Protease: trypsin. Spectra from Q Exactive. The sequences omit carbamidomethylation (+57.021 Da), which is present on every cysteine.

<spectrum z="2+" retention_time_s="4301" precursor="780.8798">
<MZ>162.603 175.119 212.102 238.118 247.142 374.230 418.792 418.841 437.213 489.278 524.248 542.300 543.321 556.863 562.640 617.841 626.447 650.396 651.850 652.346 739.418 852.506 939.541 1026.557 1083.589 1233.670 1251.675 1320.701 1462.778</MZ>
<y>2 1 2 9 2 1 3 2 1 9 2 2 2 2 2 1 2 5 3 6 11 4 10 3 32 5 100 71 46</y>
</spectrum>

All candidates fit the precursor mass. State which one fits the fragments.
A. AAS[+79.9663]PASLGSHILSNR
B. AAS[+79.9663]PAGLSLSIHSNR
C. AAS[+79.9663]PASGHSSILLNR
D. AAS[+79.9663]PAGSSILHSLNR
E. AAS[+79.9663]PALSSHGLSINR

AAS[+79.9663]PAGSSILHSLNR, option D.

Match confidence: high, 99%
Fragment assignments:
175.119 y1
212.102 b3-H3PO4
437.213 b6-H3PO4
489.278 y4
524.248 b7-H3PO4
542.300 y10^2
739.418 y6
852.506 y7
939.541 y8
1083.589 y10
1233.670 y12-H2O
1251.675 y12
1320.701 y13-H3PO4